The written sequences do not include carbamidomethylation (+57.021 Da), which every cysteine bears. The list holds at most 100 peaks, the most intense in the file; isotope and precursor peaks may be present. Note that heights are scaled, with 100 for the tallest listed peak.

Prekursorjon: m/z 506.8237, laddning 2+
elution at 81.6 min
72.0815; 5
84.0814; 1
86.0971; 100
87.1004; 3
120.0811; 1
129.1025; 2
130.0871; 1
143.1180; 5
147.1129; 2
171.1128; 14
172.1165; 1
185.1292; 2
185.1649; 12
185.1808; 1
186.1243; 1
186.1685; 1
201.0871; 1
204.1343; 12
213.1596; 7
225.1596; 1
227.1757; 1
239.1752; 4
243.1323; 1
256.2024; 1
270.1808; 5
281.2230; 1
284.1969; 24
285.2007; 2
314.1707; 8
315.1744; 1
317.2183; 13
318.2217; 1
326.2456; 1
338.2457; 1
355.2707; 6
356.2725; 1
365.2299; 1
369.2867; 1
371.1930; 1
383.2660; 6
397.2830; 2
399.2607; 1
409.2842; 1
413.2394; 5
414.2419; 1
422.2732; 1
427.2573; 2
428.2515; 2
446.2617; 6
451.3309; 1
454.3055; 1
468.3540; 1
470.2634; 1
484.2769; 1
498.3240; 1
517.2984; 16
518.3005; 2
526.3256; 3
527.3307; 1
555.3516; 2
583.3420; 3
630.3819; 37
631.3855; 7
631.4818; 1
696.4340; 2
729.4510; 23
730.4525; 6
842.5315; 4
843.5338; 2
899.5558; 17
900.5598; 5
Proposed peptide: LGLVLAEIGK (very strong)
Formula: C47H85N11O13; Precursor mass error: +0.0 ppm; Explained intensity: 94%; Backbone bonds with an ion: 9 of 9; Protein: Trigger factor (tig, A0A3G8M2I2); Precursor neutral mass: 1011.633 Da; Residues the ladder does not order: none
Peak labels: 72.0815: imm V, 84.0814: imm K-NH3, 86.0971: imm L/I, 87.1004: imm L/I M+1, 129.1025: y1-H2O, 130.0871: y1-NH3, 143.1180: a2, 147.1129: y1, 171.1128: b2, 172.1165: b2 M+1, 185.1292: internal LA, 185.1649: internal LV-CO, 186.1243: y2-H2O, 186.1685: internal LV-CO M+1, 201.0871: internal AE, 204.1343: y2, 213.1596: internal LV, 243.1323: internal EI, 256.2024: a3, 270.1808: internal GLV, 284.1969: b3, 285.2007: b3 M+1, 314.1707: internal LAE, 315.1744: internal LAE M+1, 317.2183: y3, 318.2217: y3 M+1, 326.2456: internal LVL, 355.2707: a4, 356.2725: a4 M+1, 365.2299: y7++, 371.1930: internal AEIG, 383.2660: b4, 397.2830: internal LVLA, 413.2394: internal VLAE, 414.2419: internal VLAE M+1, 427.2573: internal LAEI, 428.2515: y4-H2O, 446.2617: y4, 517.2984: y5, 518.3005: y5 M+1, 630.3819: y6, 631.3855: y6 M+1, 696.4340: b7, 729.4510: y7, 730.4525: y7 M+1, 842.5315: y8, 843.5338: y8 M+1, 899.5558: y9, 900.5598: y9 M+1

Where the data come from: The sample analysed here came from Methylocystis hydrogenophila. Conditions of this sample: strain: SC2; material: cells. The digestion used trypsin. Acquired on Q Exactive.